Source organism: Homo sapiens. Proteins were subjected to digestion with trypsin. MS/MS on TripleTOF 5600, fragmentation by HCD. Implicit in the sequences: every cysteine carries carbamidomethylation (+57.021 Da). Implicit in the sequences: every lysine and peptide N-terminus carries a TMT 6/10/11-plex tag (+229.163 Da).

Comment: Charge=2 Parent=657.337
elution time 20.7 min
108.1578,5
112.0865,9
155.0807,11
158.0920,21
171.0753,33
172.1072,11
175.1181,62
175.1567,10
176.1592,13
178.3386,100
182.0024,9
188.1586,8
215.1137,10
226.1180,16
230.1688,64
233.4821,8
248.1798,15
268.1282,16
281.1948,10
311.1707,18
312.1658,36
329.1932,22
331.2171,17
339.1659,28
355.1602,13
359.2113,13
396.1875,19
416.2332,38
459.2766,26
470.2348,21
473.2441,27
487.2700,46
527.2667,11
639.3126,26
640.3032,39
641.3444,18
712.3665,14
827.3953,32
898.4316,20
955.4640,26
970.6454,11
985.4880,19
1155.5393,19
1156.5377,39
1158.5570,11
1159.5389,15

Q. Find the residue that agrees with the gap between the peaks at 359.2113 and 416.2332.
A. The gap comes to 57.0219. The residue that fits is glycine (G), residue mass 57.0215.

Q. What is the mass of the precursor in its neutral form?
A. The calculation (m/z − 1.00728) × 2 returns 1312.659 Da.

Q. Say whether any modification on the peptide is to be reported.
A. No modification to report.

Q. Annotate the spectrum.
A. 112.0865 imm. R-NH3, 155.0807 int. PG, 158.0920 y1-NH3, 175.1181 y1, 215.1137 y2-NH3, 226.1180 int. GAP, 230.1688 whole tag, 312.1658 y3-NH3, 329.1932 y3, 331.2171 a1, 355.1602 int. PGAE, 359.2113 b1, 416.2332 b2, 459.2766 a3, 473.2441 y5, 487.2700 b3, 641.3444 b5, 827.3953 y9, 898.4316 b8, 955.4640 y11, 985.4880 b9

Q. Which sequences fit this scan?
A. {"EGAPGAEGSPGR": "99%"}

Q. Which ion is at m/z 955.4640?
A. That's y11 at m/z 955.4640, in other words the last 11 residues (GAPGAEGSPGR), charge 1+.

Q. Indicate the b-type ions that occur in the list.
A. b1, b2, b3, b5, b8 and b9.